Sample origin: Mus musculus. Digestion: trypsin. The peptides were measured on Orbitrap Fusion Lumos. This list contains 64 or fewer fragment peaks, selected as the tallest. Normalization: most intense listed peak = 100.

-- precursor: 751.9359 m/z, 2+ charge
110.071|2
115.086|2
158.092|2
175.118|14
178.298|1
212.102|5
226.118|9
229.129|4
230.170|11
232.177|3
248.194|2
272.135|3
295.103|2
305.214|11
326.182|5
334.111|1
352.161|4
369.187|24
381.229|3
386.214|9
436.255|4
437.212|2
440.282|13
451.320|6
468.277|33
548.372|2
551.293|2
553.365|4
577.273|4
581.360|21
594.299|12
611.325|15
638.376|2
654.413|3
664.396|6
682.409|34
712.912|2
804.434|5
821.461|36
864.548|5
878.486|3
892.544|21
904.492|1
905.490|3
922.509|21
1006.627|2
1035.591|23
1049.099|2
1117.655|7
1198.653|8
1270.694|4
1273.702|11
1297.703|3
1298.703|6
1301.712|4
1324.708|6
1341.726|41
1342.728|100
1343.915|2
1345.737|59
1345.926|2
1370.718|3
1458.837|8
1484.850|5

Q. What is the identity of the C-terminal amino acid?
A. R = arginine.

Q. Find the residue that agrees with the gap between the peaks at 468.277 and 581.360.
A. Between the peaks lies a gap of 113.083, matching leucine or isoleucine (L/I), for which the residue mass is 113.084.

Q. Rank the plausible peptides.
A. (tmtpro)-YLTPLPQPNR - 0.99

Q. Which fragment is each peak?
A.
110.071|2 ?
115.086|2 ?
158.092|2 y1-NH3
175.118|14 y1
178.298|1 ?
212.102|5 internal-PN
226.118|9 internal-PQ
229.129|4 ?
230.170|11 ?
232.177|3 ?
248.194|2 ?
272.135|3 y2-NH3
295.103|2 ?
305.214|11 tag ion
326.182|5 ?
334.111|1 ?
352.161|4 ?
369.187|24 y3-NH3
381.229|3 ?
386.214|9 y3
436.255|4 internal-PLPQ
437.212|2 internal-PQPN
440.282|13 a1
451.320|6 ?
468.277|33 b1
548.372|2 ?
551.293|2 ?
553.365|4 a2
577.273|4 ?
581.360|21 b2
594.299|12 y5-NH3
611.325|15 y5
638.376|2 ?
654.413|3 a3
664.396|6 b3-H2O
682.409|34 b3
712.912|2 ?
804.434|5 y7-NH3
821.461|36 y7
864.548|5 a5
878.486|3 ?
892.544|21 b5
904.492|1 y8-H2O
905.490|3 y8-NH3
922.509|21 y8
1006.627|2 ?
1035.591|23 y9
1049.099|2 ?
1117.655|7 b7
1198.653|8 ?
1270.694|4 ?
1273.702|11 ?
1297.703|3 ?
1298.703|6 ?
1301.712|4 ?
1324.708|6 ?
1341.726|41 ?
1342.728|100 ?
1343.915|2 ?
1345.737|59 ?
1345.926|2 ?
1370.718|3 ?
1458.837|8 ?
1484.850|5 ?

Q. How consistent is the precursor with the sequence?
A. That is an error of -0.3 ppm, since the calculated m/z is 751.9362.

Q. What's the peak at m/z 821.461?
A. Ion: y7. m/z: 821.461. Corresponds to the last 7 residues (PLPQPNR), charge 1+.

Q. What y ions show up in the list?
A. y1, y3, y5, y7, y8 and y9.

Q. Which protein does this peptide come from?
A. Microsomal glutathione S-transferase 1 (Mgst1, Q91VS7), residues 121 to 130.